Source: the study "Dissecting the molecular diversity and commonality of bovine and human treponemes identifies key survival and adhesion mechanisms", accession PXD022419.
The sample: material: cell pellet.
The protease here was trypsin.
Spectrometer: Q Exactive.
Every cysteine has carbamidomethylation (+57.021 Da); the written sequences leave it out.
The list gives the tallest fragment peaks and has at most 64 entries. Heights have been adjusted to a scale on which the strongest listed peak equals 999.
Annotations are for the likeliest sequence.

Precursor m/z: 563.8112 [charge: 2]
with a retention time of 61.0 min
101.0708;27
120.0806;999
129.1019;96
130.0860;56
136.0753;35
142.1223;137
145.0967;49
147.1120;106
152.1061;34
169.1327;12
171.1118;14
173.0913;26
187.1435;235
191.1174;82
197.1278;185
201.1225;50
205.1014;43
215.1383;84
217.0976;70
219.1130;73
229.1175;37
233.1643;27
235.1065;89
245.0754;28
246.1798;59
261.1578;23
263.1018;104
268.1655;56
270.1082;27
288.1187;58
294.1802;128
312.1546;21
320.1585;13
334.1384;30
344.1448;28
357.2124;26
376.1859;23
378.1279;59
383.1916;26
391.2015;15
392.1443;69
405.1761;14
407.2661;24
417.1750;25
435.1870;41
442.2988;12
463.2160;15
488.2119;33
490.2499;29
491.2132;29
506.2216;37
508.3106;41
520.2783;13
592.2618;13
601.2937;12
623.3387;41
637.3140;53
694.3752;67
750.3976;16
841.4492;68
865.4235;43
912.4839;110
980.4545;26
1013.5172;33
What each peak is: 147.1120 is y1+, 294.1802 is y2+, 407.2661 is y3+, 508.3106 is y4+, 623.3387 is y5+, 694.3752 is y6+, 841.4492 is y7+, 912.4839 is y8+, 1013.5172 is y9+, 215.1383 is b2+, 129.1019 is y1-H2O+, 130.0860 is y1-NH3+, 197.1278 is b2-H2O+, 268.1655 is b3-H2O+, 601.2937 is b6-H2O+, 187.1435 is a2+, 145.0967 is TA-CO internal, 173.0913 is TA internal, 191.1174 is AF-CO internal, 219.1130 is AF internal, 233.1643 is IF-CO internal, 261.1578 is IF internal, 270.1082 is ADT-H2O internal, 288.1187 is ADT internal, 320.1585 is TAF internal, 334.1384 is FAD internal, 405.1761 is AFAD internal, 435.1870 is FADT internal, 120.0806 is immonium F
Proposed peptide: ITAFADTIFK
Estimated confidence: very strong
PTMs: none
Theoretical neutral mass: 1125.6070 Da
Precursor mass error: +0.7 ppm
Intensity explained: 67%
Bond coverage: 9 of 9
Source protein: Ferredoxin (HMPREF9195_00254, A0AA87NU58)
Residues: 147-156
Probable co-eluting peptide: FDDLFDEVK [z=2] - 246.1798 is y2+, 263.1018 is b2+, 378.1279 is b3+, 490.2499 is y4+, 491.2132 is b4+, 637.3140 is y5+, 750.3976 is y6+, 865.4235 is y7+, 980.4545 is y8+